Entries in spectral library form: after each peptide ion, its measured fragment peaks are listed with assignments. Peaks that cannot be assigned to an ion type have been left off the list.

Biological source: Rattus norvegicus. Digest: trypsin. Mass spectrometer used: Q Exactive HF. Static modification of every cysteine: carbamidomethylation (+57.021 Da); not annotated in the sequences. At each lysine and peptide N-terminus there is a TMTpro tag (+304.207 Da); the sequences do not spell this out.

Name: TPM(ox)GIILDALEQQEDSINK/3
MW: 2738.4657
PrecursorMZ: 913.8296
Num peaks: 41
229.12 33 internal-LD
240.10 117 internal-EQ-18
243.13 35 internal-LE
257.12 52 internal-QQ
258.11 62 internal-EQ
300.16 71 internal-LDA
305.21 102 cleaved tag
342.20 105 internal-ILD
406.26 252 b(1)
413.24 44 internal-ILDA
451.32 303 y(1)
548.33 52 y(2)-17
565.36 663 y(2)
650.35 124 b(3)
678.45 159 y(3)
707.37 367 b(4)
756.46 87 b(5)-64
765.48 220 y(4)
792.46 316 a(5)
820.46 999 b(5)
869.54 65 b(6)-64
880.51 259 y(5)
933.54 636 b(6)
982.63 37 b(7)-64
991.54 43 y(6)-18
1009.55 225 y(6)
1046.62 254 b(7)
1097.65 70 b(8)-64
1119.60 36 y(7)-18
1120.58 66 y(7)-17
1137.61 115 y(7)
1161.65 252 b(8)
1168.69 65 b(9)-64
1232.69 271 b(9)
1248.64 59 y(8)-17
1265.67 70 y(8)
1281.78 45 b(10)-64
1345.77 137 b(10)
1394.71 63 y(9)
1410.82 42 b(11)-64
1474.82 101 b(11)
Reliability: very high

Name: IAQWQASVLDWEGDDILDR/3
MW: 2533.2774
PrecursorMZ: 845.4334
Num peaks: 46
159.09 541 Imm-W
159.11 34 internal-SV-28
175.12 205 y(1)
187.11 21 internal-SV
200.10 30 internal-AQ
229.12 17 internal-LD
273.12 17 y(2)-17
274.12 21 internal-DW-28
290.15 42 y(2)
302.11 20 internal-DW
305.21 22 cleaved tag
315.15 126 internal-QW
386.18 16 internal-AQW
386.20 19 y(3)-17
390.30 37 a(1)
403.23 50 y(3)
418.30 157 b(1)
489.34 204 b(2)
516.31 160 y(4)
589.40 48 a(3)
617.39 999 b(3)
631.34 153 y(5)
746.37 34 y(6)
775.48 81 a(4)
786.45 42 b(4)-17
803.39 325 y(7)
803.47 423 b(4)
903.54 16 a(5)
914.42 37 y(8)-18
931.53 222 b(5)
932.43 179 y(8)
985.54 15 b(6)-17
1002.57 229 b(6)
1071.59 186 b(7)-18
1089.60 72 b(7)
1118.51 277 y(9)
1170.66 43 b(8)-18
1188.67 20 b(8)
1215.52 24 y(10)-18
1233.54 235 y(10)
1328.61 17 y(11)-18
1346.62 215 y(11)
1416.78 27 b(10)
1445.69 35 y(12)
1532.72 48 y(13)
1603.76 35 y(14)
Reliability: very high

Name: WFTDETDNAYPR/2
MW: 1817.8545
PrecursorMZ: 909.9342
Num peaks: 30
136.08 56 Imm-Y
175.12 46 y(1)
255.15 118 y(2)-17
272.17 90 y(2)
305.21 104 cleaved tag
435.24 36 y(3)
463.30 91 a(1)
491.29 142 b(1)
506.27 38 y(4)
603.29 37 y(5)-17
610.37 23 a(2)
620.31 502 y(5)
638.36 70 b(2)
735.34 28 y(6)
739.41 35 b(3)
836.39 102 y(7)
854.44 107 b(4)
900.93 25 p-18^2+
947.42 25 y(8)-18
965.43 310 y(8)
983.48 66 b(5)
1080.46 70 y(9)
1084.52 21 b(6)
1181.51 113 y(10)
1199.55 110 b(7)
1313.60 35 b(8)
1328.58 238 y(11)
1384.63 102 b(9)
1547.70 27 b(10)
1818.86 999 p
Reliability: very high

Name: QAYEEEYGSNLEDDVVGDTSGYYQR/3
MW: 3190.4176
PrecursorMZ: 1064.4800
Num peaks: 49
136.08 722 Imm-Y
175.12 203 y(1)
200.14 73 internal-NL-28
202.08 52 internal-SN
221.09 47 internal-YG
228.13 88 internal-NL
241.08 47 internal-EE-18
243.13 60 internal-LE
259.09 121 internal-EE
259.10 50 internal-GSN
286.15 56 y(2)-17
292.13 56 internal-YQ
303.18 116 y(2)
342.09 52 internal-EDD-18
360.10 60 internal-EDD
372.19 58 internal-GSNL
433.27 272 b(1)
449.21 54 y(3)-17
466.24 269 y(3)
473.19 71 internal-LEDD
504.31 325 b(2)
629.31 82 y(4)
639.38 66 a(3)
667.37 507 b(3)
686.33 228 y(5)
773.36 225 y(6)
796.42 596 b(4)
874.41 527 y(7)
897.46 50 a(5)
925.46 545 b(5)
989.43 152 y(8)
1026.51 79 a(6)
1028.44 73 y(9)-18
1036.49 96 b(6)-18
1046.45 943 y(9)
1054.50 999 b(6)
1127.51 48 y(10)-18
1145.52 554 y(10)
1189.57 64 a(7)
1199.55 64 b(7)-18
1217.57 371 b(7)
1244.59 106 y(11)
1274.59 210 b(8)
1343.61 80 b(9)-18
1457.65 104 b(10)-18
1474.65 172 y(13)
1570.74 97 b(11)-18
1588.75 401 b(11)
1603.69 63 y(14)
Reliability: very high

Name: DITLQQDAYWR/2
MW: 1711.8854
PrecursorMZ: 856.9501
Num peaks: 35
136.08 26 Imm-Y
158.09 14 y(1)-17
159.09 43 Imm-W
175.12 99 y(1)
305.21 21 cleaved tag
344.17 52 y(2)-17
361.20 24 y(2)
372.15 12 internal-QQD
420.24 136 b(1)
505.33 11 a(2)
507.23 16 y(3)-17
524.26 22 y(3)
533.32 46 b(2)
595.30 376 y(4)
616.36 16 b(3)-18
634.37 80 b(3)
693.30 16 y(5)-17
710.32 27 y(5)
719.46 15 a(4)
729.45 16 b(4)-18
747.46 81 b(4)
838.38 30 y(6)
847.94 19 p-18^2+
875.52 65 b(5)
949.41 13 y(7)-17
966.44 44 y(7)
1003.57 18 b(6)
1079.53 51 y(8)
1118.60 95 b(7)
1180.57 91 y(9)
1189.64 51 b(8)
1293.66 287 y(10)
1324.71 12 a(9)
1352.70 35 b(9)
1712.89 999 p
Reliability: very high

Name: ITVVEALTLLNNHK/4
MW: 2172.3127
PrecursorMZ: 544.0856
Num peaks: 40
110.07 45 Imm-H
173.09 33 internal-EA-28
187.14 82 internal-LT-28
197.13 31 internal-LT-18
201.09 44 internal-EA
201.12 61 internal-TV
215.14 94 internal-LT
229.12 115 internal-VE
286.18 48 y(2)-17^2+
300.15 36 internal-VEA
305.21 73 cleaved tag
390.30 47 a(1)
418.30 196 b(1)
451.32 299 y(1)
501.34 248 b(2)-18
519.35 533 b(2)
588.38 83 y(2)
590.42 101 a(3)
600.40 229 b(3)-18
618.41 999 b(3)
685.39 41 y(3)-17
702.42 186 y(3)
717.48 499 b(4)
719.92 47 y(10)-18^2+
799.44 122 y(4)-17
816.46 348 y(4)
846.52 267 b(5)
912.52 82 y(5)-17
917.56 154 b(6)
929.55 377 y(5)
1025.60 48 y(6)-17
1042.63 240 y(6)
1126.65 112 y(7)-17
1143.68 376 y(7)
1239.74 52 y(8)-17
1256.76 165 y(8)
1310.78 53 y(9)-17
1327.80 184 y(9)
1439.82 62 y(10)-17
1456.84 122 y(10)
Reliability: very high